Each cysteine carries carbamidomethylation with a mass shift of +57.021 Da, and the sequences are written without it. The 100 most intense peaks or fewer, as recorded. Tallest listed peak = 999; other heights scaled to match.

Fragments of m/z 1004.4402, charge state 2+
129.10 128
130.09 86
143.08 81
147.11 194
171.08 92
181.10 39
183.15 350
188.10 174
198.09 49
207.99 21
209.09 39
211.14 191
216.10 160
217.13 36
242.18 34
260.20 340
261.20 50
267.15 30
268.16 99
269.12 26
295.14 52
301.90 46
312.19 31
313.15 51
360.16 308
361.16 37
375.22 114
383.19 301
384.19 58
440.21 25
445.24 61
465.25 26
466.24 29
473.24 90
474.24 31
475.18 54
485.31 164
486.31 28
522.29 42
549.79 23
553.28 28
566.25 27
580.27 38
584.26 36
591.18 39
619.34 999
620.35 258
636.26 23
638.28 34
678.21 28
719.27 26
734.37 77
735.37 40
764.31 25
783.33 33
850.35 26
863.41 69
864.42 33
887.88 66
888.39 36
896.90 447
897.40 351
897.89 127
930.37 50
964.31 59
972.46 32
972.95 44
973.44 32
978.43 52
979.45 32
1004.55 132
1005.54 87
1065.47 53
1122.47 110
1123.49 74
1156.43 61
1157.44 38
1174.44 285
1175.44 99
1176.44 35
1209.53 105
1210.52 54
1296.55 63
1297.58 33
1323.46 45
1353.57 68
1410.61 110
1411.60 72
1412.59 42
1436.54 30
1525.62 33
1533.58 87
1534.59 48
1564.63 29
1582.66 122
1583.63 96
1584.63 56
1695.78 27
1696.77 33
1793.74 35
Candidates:
1. NTPLGDGGSSGSDEDPFDIK, probability 0.99
Precursor error: -2.3 ppm
Matched intensity: 70%
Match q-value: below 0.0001
Source protein: L-type lectin-like domain-containing protein (BJF96_g3183, A0A2J8FIW8)
Species: Verticillium dahliae
Assigned peaks:
129.10 → y1-H2O
130.09 → y1-NH3
147.11 → y1
183.15 → int. PL-CO
188.10 → a2
198.09 → b2-H2O
211.14 → int. PL
216.10 → b2
242.18 → y2-H2O
260.20 → y2
261.20 → y2 M+1
268.16 → int. PLG
295.14 → b3-H2O
312.19 → int. TPL
313.15 → b3
360.16 → int. DPF
361.16 → int. DPF M+1
375.22 → y3
383.19 → int. PLGD
384.19 → int. PLGD M+1
440.21 → int. PLGDG
465.25 → b5-H2O
466.24 → b5-NH3
473.24 → int. PFDI
475.18 → int. DPFD
522.29 → y4
580.27 → b6-H2O
619.34 → y5
620.35 → y5 M+1
638.28 → b7-NH3
734.37 → y6
735.37 → y6 M+1
783.33 → y16-NH3++
863.41 → y7
887.88 → y18-H2O++
888.39 → y18-H2O++ M+1
896.90 → y18++
897.40 → y18++ M+1
978.43 → y8
1065.47 → y9
1122.47 → y10
1123.49 → y10 M+1
1209.53 → y11
1210.52 → y11 M+1
1296.55 → y12
1353.57 → y13
1410.61 → y14
1525.62 → y15
1564.63 → y16-H2O
1582.66 → y16

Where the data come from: Digest: trypsin. Note that the data were acquired on Q Exactive with HCD fragmentation.